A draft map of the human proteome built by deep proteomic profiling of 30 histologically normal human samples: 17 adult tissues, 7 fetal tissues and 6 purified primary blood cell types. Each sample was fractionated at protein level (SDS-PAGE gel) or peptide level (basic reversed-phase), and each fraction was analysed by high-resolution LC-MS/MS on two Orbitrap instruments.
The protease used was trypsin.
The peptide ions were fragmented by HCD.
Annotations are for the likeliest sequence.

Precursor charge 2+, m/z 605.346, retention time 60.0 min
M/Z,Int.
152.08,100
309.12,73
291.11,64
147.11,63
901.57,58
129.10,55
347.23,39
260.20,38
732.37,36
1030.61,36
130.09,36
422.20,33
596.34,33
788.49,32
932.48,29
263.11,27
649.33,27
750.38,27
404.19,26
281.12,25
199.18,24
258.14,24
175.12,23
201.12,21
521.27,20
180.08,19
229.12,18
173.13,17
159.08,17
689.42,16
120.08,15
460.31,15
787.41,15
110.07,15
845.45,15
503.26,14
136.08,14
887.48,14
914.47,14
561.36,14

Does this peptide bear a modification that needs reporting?
Yes, report acetylation on the N-terminus.

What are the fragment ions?
147.11 is y1; 260.20 is y2; 347.23 is y3; 460.31 is y4; 561.36 is y5; 689.42 is y6; 788.49 is y7; 901.57 is y8; 1030.61 is y9; 180.08 is b1; 309.12 is b2; 422.20 is b3; 521.27 is b4; 649.33 is b5; 750.38 is b6; 129.10 is y1-18; 130.09 is y1-17; 291.11 is b2-18; 404.19 is b3-18; 503.26 is b4-18; 732.37 is b6-18; 845.45 is b7-18; 932.48 is b8-18; 152.08 is a1; 281.12 is a2; 596.34 is precursor-18^2+; 173.13 is internal-LS-28; 201.12 is internal-LS; 110.07 is immonium H

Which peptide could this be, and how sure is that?
(ac)-HEIVQTLSLK (very high, 99%)

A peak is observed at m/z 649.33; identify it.
It is b5 at m/z 649.33: the first 5 residues (HEIVQ), charge 1+.